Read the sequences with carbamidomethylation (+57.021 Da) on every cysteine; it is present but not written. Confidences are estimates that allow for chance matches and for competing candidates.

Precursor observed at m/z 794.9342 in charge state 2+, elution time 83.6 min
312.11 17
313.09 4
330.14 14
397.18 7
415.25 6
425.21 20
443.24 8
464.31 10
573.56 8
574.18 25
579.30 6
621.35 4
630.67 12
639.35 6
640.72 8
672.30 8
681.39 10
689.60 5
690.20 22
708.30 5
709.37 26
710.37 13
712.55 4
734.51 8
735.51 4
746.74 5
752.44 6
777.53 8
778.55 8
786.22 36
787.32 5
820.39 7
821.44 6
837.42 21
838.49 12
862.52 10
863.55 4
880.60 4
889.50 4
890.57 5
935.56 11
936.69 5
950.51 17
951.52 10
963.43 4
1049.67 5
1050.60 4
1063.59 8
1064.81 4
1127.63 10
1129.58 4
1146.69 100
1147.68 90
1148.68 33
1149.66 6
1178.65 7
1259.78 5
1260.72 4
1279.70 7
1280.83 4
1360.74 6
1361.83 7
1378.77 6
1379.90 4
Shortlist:
* VETLPVIQGDYNLK: 99%
Modifications: none; Calculated monoisotopic mass: 1587.8508 Da; Error: +1.9 ppm; Cleavages seen: 7 of 13; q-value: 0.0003; Protein's organism: Thermaerobacillus caldiproteolyticus; Measured neutral mass: 1587.854 Da
Fragment assignments: b3-H2O (312.11); b3 (330.14); a4 (415.25); b4-H2O (425.21); b4 (443.24); y10^2 (574.18); b6-H2O (621.35); y11^2 (630.67); b6 (639.35); y6 (709.37); y6 13C (710.37); b7-H2O (734.51); b7-H2O 13C (735.51); b7 (752.44); prec-H2O^2 (786.22); y7-NH3 (820.39); y7 (837.42); y7 13C (838.49); b8-H2O (862.52); b8 (880.60); y8 (950.51); y8 13C (951.52); y9 (1049.67); y10-NH3 (1129.58); y10 (1146.69); y10 13C (1147.68); y11 (1259.78); y11 13C (1260.72); y12 (1360.74)

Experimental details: This sample is of Thermaerobacillus caldiproteolyticus origin. Recorded for this sample: strain: 1A02591; material: culture supernatant (secretome); medium: casein medium (0.3% casein, 0.2% yeast extract, artificial seawater, pH 7.5); time: 12 h growth at 55°C; extract: TCA/acetone precipitated proteins, trypsin digest; genome: JAEILW000000000. The enzyme used for digestion was trypsin. The instrument in this experiment was LTQ Orbitrap Elite; ions were fragmented by CID. The fragment scans are low resolution (about ±0.5 m/z).